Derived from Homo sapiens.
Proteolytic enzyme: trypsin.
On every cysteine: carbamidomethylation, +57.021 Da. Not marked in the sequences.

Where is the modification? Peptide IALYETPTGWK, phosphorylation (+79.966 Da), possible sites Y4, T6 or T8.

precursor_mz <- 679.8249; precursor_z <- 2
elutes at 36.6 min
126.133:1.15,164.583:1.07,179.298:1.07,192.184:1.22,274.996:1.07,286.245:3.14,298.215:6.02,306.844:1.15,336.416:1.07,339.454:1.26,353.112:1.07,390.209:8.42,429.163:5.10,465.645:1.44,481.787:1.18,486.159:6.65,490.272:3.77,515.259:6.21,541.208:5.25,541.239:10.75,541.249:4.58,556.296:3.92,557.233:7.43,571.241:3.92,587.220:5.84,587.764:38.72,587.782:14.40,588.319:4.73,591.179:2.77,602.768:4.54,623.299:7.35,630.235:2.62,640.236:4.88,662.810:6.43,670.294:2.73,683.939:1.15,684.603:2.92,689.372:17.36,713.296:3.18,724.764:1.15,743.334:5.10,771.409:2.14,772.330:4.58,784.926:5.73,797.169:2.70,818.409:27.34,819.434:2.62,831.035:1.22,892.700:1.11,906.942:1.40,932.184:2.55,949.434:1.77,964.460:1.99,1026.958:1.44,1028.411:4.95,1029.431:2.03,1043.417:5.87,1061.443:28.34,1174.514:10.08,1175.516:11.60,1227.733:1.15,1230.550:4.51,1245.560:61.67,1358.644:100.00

The peptide is IALY[Phospho]ETPTGWK; the site is Y4. The site that agrees with b4+ at 541.239, y6+ at 689.372 and y7+ at 818.409 is Y4 and not T6. It is Y4, and not T8, that fits b4+ at 541.239, y6+ at 689.372 and y7+ at 818.409.

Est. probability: 99%
Ions assigned:
298.22 → b3+
390.21 → y3+
541.24 → b4+
587.76 → y9++
588.32 → y5+
670.29 → b5+
689.37 → y6+
818.41 → y7+
1043.42 → y8-H2O+
1061.44 → y8+
1174.51 → y9+
1175.52 → y9+ isotope
1245.56 → y10+
1358.64 → precursor+